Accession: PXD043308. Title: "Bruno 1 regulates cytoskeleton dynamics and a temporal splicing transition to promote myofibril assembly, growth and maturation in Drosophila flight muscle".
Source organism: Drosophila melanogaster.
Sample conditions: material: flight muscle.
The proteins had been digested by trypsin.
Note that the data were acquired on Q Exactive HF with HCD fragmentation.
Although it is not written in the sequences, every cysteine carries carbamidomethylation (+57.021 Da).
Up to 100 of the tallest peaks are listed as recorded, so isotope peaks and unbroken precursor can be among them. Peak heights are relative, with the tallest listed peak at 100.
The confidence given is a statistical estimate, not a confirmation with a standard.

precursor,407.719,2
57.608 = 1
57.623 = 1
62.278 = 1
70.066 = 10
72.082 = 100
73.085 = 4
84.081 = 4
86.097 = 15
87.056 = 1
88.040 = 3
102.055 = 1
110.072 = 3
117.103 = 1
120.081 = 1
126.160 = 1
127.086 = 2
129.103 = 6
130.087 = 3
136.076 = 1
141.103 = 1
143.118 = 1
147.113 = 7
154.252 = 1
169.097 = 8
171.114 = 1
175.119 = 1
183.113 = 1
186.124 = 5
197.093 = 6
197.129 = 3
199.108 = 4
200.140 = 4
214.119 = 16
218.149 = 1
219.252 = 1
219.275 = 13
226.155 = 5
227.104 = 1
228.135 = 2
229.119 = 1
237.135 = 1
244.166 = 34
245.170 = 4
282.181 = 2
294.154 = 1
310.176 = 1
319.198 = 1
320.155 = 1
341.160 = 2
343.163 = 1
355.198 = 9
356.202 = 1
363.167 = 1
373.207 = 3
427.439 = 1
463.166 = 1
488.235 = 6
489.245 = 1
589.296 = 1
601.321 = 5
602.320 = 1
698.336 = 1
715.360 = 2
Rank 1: VNIDEPK
How sure: 0.99
Molecular formula: C35H59N9O13
Species: Drosophila melanogaster
Neutral mass: 813.423 Da
Order not fixed by the main ion series: none
Assigned peaks: 72.08 (imm(V)), 244.17 (y2), 214.12 (b2), 86.10 (imm(L/I)), 70.07 (imm(P)), 355.20 (y3-H2O), 147.11 (y1), 197.09 (b2-NH3), 129.10 (y1-H2O), 488.24 (y4), 601.32 (y5), 186.12 (a2), 226.16 (y2-H2O), 245.17 (y2 isotope), 73.09 (imm(V) isotope), 84.08 (imm(K-NH3)), 199.11 (int. EP-CO), 200.14 (int. NI-CO), 88.04 (imm(D)), 130.09 (y1-NH3), 373.21 (y3), 228.14 (int. NI), 715.36 (y6), 87.06 (imm(N)), 229.12 (int. ID), 356.20 (y3-H2O isotope), 602.32 (y5 isotope), 227.10 (int. EP), 698.34 (y6-NH3), 343.16 (int. NID), 310.18 (b3-NH3), 102.06 (imm(E))